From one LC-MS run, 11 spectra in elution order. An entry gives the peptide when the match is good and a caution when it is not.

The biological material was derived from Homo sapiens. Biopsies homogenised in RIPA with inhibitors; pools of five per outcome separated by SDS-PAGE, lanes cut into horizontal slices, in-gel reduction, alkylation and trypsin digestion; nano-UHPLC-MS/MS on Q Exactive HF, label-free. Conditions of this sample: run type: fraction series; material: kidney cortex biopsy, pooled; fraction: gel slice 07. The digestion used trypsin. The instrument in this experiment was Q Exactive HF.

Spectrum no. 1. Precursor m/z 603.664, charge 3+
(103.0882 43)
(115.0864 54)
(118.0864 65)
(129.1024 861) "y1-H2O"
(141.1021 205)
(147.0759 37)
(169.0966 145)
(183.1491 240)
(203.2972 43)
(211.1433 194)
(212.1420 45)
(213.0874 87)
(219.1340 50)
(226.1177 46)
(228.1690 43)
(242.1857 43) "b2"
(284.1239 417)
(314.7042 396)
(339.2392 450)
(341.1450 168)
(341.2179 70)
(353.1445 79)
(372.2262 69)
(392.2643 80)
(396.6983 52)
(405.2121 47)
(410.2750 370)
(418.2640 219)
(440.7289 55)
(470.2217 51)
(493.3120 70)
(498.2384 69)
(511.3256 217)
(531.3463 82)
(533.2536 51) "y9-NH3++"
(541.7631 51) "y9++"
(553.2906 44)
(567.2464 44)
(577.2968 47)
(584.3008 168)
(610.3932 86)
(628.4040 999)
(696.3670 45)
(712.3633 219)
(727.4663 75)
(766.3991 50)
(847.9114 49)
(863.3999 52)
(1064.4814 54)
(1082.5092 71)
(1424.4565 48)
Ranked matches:
* KILKQDFETLSQETK picked at isotope +1 [low, 50%]

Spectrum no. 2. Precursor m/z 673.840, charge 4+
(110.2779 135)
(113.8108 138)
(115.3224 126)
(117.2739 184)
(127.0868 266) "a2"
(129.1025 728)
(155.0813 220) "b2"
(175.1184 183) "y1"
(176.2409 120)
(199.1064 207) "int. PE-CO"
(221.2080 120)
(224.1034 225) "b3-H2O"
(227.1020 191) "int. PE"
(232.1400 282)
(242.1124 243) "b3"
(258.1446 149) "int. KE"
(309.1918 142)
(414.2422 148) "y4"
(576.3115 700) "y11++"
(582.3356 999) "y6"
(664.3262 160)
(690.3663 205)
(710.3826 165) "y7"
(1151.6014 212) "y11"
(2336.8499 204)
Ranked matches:
* GPSLGEDTKEADLPEPSEKQPAAAPR picked at isotope +2 [high, 90%]
Intensity explained: 61% | Bonds covered: 7 of 25 | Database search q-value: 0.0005 | Organism: Homo sapiens

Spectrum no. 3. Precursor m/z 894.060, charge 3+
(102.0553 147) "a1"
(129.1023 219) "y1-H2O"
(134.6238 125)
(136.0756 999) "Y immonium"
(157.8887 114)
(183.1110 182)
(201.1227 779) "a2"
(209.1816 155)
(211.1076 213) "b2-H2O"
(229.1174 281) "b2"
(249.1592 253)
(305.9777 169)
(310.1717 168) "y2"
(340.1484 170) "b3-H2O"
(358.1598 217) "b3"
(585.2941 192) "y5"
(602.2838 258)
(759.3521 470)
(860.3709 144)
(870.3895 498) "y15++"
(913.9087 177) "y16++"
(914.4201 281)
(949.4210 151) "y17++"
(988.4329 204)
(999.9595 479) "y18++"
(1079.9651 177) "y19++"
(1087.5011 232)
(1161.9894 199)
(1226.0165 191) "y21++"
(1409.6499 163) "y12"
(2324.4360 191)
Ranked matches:
* EVEYC(cam)TASGSWNDRQPVDSTSYK picked at isotope +1 [high, 90%]
Intensity explained: 64% | Bonds covered: 10 of 22 | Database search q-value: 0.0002 | Organism: Homo sapiens

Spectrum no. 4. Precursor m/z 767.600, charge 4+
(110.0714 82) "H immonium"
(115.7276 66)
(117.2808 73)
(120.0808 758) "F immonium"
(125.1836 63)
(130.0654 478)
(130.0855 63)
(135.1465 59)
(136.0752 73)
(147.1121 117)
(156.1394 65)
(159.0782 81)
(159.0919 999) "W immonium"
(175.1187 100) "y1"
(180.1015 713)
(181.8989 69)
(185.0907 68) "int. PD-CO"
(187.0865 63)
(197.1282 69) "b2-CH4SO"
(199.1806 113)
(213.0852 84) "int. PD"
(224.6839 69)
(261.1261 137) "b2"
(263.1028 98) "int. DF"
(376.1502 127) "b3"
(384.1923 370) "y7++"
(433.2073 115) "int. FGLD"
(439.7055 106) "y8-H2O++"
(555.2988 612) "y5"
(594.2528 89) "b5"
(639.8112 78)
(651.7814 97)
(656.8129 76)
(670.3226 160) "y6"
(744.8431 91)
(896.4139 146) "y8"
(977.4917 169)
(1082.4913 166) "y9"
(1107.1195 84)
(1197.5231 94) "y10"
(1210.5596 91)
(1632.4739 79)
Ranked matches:
* LM(ox)DFAIERGDTEGTFGLDWEPDSGHVR picked at isotope +1 [high, 90%]
Intensity explained: 60% | Bonds covered: 10 of 26 | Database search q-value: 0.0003 | Organism: Homo sapiens

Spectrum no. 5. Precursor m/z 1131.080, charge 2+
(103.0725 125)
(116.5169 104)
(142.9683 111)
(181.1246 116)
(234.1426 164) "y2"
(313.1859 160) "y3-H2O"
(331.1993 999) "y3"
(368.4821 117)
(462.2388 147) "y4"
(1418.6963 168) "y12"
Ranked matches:
* VLEDNSALDKMLQNVQMPSK picked at isotope +1 [low, 55%]

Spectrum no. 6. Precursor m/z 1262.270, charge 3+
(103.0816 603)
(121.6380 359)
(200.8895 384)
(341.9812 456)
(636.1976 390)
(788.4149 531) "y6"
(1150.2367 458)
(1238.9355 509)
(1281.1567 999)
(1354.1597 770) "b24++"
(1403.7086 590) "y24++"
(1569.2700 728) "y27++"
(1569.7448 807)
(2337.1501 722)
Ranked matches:
* STEESLSEDVFTESELSPIREELVSSDELRQDK picked at isotope +1 [low, 60%]

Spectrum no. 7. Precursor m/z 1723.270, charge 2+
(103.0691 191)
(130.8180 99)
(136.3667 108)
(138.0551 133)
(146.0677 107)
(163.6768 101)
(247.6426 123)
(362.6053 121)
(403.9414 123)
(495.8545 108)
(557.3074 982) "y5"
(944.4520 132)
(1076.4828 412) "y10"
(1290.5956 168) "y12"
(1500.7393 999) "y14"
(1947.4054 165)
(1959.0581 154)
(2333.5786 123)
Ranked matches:
* FC(cam)AGGSYVGEDC(cam)PQWMVPITISTSEDPNQAK picked at isotope +1 [low, 60%]

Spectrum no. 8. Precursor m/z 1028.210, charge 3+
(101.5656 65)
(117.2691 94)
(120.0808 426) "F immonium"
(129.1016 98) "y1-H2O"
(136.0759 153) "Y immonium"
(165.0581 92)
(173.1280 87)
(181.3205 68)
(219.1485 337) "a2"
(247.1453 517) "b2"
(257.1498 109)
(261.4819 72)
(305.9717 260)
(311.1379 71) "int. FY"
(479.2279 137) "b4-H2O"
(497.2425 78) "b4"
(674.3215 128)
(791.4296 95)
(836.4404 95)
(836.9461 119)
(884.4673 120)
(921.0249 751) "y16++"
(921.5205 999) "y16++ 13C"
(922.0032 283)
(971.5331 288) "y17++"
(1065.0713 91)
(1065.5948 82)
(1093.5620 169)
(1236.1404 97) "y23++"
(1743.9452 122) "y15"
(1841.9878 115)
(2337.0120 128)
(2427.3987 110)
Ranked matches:
* VFYSITGQGADTPPVGVFIIERETGWLK picked at isotope +2 [low, 60%]

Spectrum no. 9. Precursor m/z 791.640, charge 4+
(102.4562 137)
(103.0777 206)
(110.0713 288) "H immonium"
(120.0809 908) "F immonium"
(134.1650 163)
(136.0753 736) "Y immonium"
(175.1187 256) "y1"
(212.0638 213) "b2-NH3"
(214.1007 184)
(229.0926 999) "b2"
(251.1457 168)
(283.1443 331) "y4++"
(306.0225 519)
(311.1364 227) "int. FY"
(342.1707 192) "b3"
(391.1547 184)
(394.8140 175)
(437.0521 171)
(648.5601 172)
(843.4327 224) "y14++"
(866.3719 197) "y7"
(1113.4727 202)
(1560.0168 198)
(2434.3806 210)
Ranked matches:
* NNIDVFYFSTLYPLHILFVEDGKM(ox)DR picked at isotope +1 [low, 60%]

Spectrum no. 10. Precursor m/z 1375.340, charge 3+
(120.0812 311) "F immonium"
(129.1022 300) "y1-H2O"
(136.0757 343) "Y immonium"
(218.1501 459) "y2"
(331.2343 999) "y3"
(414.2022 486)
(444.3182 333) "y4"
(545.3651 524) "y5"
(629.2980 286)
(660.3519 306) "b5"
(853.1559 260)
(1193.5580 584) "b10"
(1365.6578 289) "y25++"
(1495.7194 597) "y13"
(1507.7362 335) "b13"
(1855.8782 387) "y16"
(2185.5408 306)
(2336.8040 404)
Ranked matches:
* VFYHLGAFEESLNYALGAGDLFNVNDNSEYVETIIAK picked at isotope +1 [high, 85%]
Intensity explained: 77% | Bonds covered: 10 of 36 | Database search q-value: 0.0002 | Organism: Homo sapiens

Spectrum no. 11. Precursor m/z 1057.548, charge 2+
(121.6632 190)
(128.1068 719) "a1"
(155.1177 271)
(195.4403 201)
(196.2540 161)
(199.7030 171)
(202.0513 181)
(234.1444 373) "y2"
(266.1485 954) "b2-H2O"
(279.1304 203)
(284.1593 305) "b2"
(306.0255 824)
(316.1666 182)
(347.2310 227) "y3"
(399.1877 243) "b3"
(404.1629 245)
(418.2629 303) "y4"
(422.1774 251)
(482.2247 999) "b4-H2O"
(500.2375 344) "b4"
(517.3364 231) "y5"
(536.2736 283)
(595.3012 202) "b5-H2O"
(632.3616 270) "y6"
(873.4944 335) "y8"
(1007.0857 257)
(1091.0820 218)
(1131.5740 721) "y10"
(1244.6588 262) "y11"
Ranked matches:
* (ac)-LQDTLEQIEEQLDVALSK [high, 90%]
Intensity explained: 64% | Bonds covered: 11 of 17 | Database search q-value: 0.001 | Organism: Homo sapiens